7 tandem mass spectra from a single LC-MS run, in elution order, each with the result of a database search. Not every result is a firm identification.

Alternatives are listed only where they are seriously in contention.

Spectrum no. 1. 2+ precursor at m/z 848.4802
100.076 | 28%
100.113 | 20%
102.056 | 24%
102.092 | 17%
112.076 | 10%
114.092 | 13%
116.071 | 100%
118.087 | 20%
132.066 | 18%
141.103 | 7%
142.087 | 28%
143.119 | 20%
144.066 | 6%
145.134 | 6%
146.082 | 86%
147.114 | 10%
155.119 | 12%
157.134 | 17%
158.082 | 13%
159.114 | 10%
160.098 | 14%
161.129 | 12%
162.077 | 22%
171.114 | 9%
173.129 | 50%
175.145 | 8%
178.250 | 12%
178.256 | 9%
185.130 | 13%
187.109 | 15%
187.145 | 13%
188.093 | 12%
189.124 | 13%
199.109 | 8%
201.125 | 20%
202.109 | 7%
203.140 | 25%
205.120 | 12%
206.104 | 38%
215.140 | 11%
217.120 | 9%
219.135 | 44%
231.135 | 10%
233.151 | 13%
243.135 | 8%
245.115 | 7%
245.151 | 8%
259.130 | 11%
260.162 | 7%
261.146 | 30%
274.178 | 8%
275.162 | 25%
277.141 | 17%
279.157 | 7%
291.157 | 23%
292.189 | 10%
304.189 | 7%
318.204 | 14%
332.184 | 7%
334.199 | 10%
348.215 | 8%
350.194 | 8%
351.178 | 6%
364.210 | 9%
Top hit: none found

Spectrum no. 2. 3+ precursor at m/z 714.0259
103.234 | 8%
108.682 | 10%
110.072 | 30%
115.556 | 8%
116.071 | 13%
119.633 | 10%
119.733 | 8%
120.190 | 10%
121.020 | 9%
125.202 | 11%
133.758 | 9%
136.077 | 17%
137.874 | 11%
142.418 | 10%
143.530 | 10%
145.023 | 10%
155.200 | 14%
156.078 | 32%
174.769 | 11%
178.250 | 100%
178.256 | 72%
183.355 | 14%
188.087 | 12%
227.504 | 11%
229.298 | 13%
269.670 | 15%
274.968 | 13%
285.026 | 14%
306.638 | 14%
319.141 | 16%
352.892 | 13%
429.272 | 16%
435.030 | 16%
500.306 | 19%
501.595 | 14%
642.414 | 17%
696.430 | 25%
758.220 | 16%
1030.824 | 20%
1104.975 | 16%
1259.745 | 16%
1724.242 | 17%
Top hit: not identified

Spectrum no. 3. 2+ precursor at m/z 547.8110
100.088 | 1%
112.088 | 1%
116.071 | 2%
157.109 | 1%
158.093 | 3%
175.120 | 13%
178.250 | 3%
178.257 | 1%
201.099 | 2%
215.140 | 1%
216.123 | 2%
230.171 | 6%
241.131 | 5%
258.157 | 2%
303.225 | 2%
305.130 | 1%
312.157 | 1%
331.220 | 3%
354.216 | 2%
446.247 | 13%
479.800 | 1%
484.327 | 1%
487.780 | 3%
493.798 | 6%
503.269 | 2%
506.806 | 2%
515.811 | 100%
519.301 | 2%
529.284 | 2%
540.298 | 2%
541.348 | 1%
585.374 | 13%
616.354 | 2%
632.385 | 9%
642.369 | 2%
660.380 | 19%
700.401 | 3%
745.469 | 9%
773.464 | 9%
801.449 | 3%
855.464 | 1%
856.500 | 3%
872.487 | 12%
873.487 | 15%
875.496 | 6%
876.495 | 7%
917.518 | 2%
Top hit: (+229.16)-TDTIIM(+15.99)R
Confidence: 85%
Alternative assignments: nothing close
Backbone bonds with an ion: 5 of 6
Marked peaks:
- 175.120: y1
- 331.220: b1
- 446.247: b2
- 660.380: b4
- 773.464: b5
- 157.109: y1-H2O
- 158.093: y1-NH3
- 258.157: y2-CH4SO
- 305.130: y2-NH3
- 484.327: y4-CH4SO
- 585.374: y5-CH4SO
- 700.401: y6-CH4SO
- 529.284: b3-H2O
- 642.369: b4-H2O
- 856.500: b6-CH4SO
- 303.225: a1
- 519.301: a3
- 632.385: a4
- 745.469: a5
- 515.811: prec-CH4SO 2+
- 112.088: imm(R-NH3)
- 230.171: whole tag

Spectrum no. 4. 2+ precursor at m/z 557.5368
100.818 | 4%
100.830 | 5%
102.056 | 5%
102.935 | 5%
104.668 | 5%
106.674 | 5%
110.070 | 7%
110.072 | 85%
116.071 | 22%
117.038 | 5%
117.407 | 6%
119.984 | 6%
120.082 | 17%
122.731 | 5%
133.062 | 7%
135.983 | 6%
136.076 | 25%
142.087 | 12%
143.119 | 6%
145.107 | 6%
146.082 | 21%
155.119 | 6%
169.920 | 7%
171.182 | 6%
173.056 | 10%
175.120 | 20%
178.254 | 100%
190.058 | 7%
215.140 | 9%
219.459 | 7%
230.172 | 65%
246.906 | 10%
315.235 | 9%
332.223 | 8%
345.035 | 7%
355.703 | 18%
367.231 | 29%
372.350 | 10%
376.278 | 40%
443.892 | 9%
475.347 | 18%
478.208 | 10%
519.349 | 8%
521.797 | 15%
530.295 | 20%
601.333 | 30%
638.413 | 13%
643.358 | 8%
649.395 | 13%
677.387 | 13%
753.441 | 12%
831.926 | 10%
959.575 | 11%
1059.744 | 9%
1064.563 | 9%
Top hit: unidentified

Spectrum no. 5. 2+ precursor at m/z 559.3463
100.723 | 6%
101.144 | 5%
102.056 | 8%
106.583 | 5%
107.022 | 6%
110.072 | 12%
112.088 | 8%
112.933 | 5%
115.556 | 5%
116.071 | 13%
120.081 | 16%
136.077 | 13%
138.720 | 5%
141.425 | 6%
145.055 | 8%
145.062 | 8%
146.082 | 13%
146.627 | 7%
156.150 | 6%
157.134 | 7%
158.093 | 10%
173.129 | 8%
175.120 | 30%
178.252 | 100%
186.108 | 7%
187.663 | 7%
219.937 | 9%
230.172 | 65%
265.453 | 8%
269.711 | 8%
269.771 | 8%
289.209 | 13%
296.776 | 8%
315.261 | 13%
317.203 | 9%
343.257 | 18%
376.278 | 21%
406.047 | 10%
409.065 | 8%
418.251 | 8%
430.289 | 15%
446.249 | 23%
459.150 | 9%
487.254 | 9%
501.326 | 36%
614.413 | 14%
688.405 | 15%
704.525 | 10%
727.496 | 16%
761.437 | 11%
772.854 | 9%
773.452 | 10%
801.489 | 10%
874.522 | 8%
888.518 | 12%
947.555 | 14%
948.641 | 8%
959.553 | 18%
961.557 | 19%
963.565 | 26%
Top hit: (+229.16)-SIAILSER
Confidence: 85%
Alternative assignments: nothing close
Backbone bonds with an ion: 6 of 7
Marked peaks:
- 175.120: y1
- 688.405: y6
- 801.489: y7
- 317.203: b1
- 430.289: b2
- 501.326: b3
- 614.413: b4
- 727.496: b5
- 158.093: y1-NH3
- 487.254: y4-NH3
- 289.209: a1
- 102.056: imm(E)
- 112.088: imm(R-NH3)
- 230.172: whole tag

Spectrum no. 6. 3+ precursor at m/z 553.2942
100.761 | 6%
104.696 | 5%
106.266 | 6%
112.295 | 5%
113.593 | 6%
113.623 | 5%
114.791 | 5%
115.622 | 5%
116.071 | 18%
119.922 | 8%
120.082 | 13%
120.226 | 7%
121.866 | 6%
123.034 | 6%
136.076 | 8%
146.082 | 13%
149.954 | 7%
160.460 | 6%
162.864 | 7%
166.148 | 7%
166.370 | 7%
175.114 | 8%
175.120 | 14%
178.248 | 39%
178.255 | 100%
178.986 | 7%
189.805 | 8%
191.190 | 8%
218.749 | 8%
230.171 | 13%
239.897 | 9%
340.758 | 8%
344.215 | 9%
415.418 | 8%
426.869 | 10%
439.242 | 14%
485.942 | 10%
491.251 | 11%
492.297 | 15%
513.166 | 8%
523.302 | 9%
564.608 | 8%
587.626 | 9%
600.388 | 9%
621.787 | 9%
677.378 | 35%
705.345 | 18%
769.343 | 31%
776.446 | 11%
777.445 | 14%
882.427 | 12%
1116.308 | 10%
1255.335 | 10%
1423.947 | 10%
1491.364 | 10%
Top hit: (+229.16)-NM(+15.99)YDLVGQGLFR
Confidence: 95%
Alternative assignments: nothing close
Backbone bonds with an ion: 7 of 11
Marked peaks:
- 175.120: y1
- 492.297: y4
- 677.378: y6
- 776.446: y7
- 344.215: b1
- 491.251: b2
- 769.343: b4
- 882.427: b5
- 705.345: b4-CH4SO
- 120.082: imm(F)
- 136.076: imm(Y)
- 230.171: whole tag

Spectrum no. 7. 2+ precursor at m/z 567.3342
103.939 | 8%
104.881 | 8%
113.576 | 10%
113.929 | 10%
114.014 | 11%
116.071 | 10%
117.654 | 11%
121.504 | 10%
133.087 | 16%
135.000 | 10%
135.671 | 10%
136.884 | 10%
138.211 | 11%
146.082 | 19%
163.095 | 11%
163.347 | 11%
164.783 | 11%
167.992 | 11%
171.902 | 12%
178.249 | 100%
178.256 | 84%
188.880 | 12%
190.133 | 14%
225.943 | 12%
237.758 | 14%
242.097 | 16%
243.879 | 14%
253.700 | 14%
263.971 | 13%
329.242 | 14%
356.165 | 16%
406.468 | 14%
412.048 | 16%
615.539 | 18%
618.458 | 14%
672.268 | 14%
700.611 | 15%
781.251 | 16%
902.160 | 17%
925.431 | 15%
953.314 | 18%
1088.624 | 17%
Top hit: not identified

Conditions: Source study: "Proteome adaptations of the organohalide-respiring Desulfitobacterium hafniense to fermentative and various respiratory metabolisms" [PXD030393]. Species: Desulfitobacterium hafniense DCB-2. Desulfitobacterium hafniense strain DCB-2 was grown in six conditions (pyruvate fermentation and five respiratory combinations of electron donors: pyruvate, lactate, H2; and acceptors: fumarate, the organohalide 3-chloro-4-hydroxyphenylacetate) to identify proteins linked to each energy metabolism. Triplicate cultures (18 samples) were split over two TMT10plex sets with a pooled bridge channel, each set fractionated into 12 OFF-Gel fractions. The sample: strain: DCB-2; material: cells; extract: OFF-Gel peptide fraction; fraction: 08. Proteolysis was carried out with trypsin. Instrument and fragmentation method: Orbitrap Fusion Lumos, HCD.